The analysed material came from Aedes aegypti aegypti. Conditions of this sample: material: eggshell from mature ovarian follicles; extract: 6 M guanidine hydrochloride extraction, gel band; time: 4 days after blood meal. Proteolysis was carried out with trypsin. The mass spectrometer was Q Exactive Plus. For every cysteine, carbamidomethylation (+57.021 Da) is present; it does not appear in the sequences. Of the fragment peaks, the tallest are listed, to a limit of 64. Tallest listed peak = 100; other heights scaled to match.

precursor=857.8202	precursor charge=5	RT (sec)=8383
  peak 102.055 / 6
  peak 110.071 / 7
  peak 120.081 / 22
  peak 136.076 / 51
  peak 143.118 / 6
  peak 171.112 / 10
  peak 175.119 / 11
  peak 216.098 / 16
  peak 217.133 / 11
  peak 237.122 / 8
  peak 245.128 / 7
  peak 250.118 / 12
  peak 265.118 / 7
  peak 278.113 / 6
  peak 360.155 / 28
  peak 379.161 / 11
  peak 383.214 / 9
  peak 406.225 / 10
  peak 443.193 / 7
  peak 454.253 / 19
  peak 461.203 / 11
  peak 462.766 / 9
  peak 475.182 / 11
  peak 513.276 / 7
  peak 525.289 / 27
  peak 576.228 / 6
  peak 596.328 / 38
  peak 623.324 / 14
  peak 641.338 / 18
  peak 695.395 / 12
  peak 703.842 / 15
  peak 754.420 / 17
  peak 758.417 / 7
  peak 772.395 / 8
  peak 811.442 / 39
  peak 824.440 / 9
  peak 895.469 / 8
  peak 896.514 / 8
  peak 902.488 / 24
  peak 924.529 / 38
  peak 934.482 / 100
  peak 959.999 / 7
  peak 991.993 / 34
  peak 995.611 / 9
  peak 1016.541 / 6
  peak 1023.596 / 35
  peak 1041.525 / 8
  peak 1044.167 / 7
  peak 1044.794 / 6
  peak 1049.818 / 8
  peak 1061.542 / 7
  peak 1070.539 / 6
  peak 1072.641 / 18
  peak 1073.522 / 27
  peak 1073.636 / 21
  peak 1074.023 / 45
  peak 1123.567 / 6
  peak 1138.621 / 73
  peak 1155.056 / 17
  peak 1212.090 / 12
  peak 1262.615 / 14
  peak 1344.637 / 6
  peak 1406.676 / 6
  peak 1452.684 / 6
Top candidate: ERVQQLGLVDPFDTYTNYYDPNLRPM(ox)TFAEVAAAAHR
ID confidence: 99%
Explained intensity: 86%; Backbone bonds with an ion: 22 of 36; Precursor neutral mass: 4284.065 Da; Order not shown by the fragments: E1-Q4, P11-Y15, P21-L23, R24-F28, A35-H36
Assigned peaks: 175.119 (y1), 383.214 (y3), 454.253 (y4), 525.289 (y5), 596.328 (y6), 695.395 (y7), 824.440 (y8), 895.469 (y9), 772.395 (y14++), 934.482 (y17++), 623.324 (y17+++), 991.993 (y18++), 1073.522 (y19++), 1155.056 (y20++), 1212.090 (y21++), 1262.615 (y22++), 1049.818 (y27+++), 513.276 (b4), 641.338 (b5), 754.420 (b6), 811.442 (b7), 406.225 (b7++), 924.529 (b8), 462.766 (b8++), 1023.596 (b9), 1138.621 (b10), 902.488 (y17-CH4SO++), 959.999 (y18-CH4SO++), 1041.525 (y19-CH4SO++), 102.055 (a1), 143.118 (int(LG-CO)), 171.112 (int(LG)), 216.098 (int(TN)), 217.133 (int(PF-CO)), 237.122 (int(TY-CO)), 245.128 (int(PF)), 250.118 (int(NY-CO)), 265.118 (int(TY)), 278.113 (int(NY)), 360.155 (int(DPF)), 379.161 (int(YTN)), 461.203 (int(PFDT)), 475.182 (int(DPFD)), 110.071 (immonium H), 120.081 (immonium F), 136.076 (immonium Y), 1074.023 (y19++ iso1)